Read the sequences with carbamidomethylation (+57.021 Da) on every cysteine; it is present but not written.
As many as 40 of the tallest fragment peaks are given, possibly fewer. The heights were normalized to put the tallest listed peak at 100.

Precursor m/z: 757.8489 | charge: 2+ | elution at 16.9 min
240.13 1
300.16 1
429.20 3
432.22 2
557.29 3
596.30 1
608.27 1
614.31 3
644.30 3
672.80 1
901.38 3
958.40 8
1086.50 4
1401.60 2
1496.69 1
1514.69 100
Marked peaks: 432.22 -> y(4) | 644.30 -> y(6) | 901.38 -> y(8) | 958.40 -> y(9) | 1086.50 -> y(10) | 608.27 -> y(11)++ | 672.80 -> y(12)++ | 1401.60 -> y(13) | 300.16 -> b(3) | 429.20 -> b(4) | 557.29 -> b(5) | 614.31 -> b(6) | 596.30 -> b(6)-H2O | 1514.69 -> precursor
Potential peptides:
- LGEEKGPCPDAADR: very high, 99%
PTMs: only the fixed ones | Molecular formula: C61H99N19O24S | Calculated monoisotopic mass: 1513.6831 Da | Explained intensity: 98% | Source protein: Ribonucleoside-diphosphate reductase (CCNA_03607, A0A0H3CC10) | Protein positions: 424-437 | Observed mass: 1513.683 Da

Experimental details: Taxonomy: Caulobacter vibrioides NA1000. Sample details: strain: NA1000; material: whole cells. The digest was prepared with trypsin. Analysis was carried out on timsTOF Pro.